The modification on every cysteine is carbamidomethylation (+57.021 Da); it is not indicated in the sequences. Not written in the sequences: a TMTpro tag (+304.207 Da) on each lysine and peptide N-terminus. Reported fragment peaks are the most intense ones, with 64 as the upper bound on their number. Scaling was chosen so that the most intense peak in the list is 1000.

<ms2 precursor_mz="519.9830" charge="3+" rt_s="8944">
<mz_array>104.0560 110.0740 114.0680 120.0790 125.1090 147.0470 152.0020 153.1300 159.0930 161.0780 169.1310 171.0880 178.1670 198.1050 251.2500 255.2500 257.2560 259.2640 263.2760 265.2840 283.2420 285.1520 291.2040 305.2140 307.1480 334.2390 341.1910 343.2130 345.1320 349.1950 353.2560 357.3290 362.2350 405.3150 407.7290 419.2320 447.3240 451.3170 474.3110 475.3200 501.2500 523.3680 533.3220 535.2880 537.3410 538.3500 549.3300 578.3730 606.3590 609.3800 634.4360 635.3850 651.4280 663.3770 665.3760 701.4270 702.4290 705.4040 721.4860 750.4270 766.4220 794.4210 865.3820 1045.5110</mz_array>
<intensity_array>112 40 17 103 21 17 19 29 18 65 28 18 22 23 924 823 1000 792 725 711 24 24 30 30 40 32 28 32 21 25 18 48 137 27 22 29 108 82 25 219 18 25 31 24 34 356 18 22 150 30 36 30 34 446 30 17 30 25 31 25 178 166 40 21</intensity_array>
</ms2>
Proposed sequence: GIMGMLLSK
Estimated confidence: secure
Close rivals: -
Modified residues: only the fixed ones; Calculated mass: 1556.9279 Da; Precursor mass error: -0.5 ppm; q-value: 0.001; Measured neutral mass: 1556.927 Da; Order not shown by the fragments: none
Matched peaks: 663.3770 [b4], 538.3500 [y2], 475.3200 [b2], 766.4220 [a5], 794.4210 [b5], 606.3590 [b3], 362.2350 [b1], 447.3240 [a2], 451.3170 [y1], 651.4280 [y3], 334.2390 [a1], 635.3850 [a4], 305.2140 [intact tag], 578.3730 [a3]

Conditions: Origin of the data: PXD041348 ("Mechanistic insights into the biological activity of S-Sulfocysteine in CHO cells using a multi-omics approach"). The sample material stems from Cricetulus griseus. Conditions of this sample: run type: fraction series; strain: CHO-K1 GS; material: cells; extract: tryptic peptides, high pH reversed-phase fraction; fraction: fraction 4. The sample was digested using trypsin. The instrument in this experiment was timsTOF Pro.